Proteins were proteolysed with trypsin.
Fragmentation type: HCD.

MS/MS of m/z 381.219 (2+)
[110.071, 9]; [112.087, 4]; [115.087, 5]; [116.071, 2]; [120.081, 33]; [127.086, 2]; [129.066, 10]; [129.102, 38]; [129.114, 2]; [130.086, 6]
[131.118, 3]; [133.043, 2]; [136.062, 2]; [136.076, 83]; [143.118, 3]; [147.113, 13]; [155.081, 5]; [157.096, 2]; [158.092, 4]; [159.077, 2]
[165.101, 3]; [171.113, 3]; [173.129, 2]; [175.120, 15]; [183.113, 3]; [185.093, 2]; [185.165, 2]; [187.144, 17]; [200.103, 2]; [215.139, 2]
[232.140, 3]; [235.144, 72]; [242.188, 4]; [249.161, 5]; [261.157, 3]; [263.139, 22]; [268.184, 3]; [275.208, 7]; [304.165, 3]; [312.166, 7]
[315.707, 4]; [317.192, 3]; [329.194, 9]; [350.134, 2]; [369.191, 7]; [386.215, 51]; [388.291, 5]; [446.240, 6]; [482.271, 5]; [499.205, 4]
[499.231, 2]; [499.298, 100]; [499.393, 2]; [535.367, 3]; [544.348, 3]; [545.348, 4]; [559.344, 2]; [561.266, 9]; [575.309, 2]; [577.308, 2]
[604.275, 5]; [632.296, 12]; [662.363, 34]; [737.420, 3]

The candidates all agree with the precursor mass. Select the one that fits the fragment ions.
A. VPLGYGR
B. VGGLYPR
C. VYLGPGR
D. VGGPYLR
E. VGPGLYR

C - VYLGPGR.

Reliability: near certain, 99%
Interpreted peaks: 112.087 -> immonium R-NH3; 127.086 -> internal-GP-CO; 129.114 -> immonium R; 136.076 -> immonium Y; 143.118 -> internal-LG-CO; 155.081 -> internal-GP; 158.092 -> y1-NH3; 171.113 -> internal-LG; 175.120 -> y1; 232.140 -> y2; 235.144 -> a2; 263.139 -> b2; 312.166 -> y3-NH3; 329.194 -> y3; 369.191 -> y4-NH3; 386.215 -> y4; 482.271 -> y5-NH3; 499.298 -> y5; 662.363 -> y6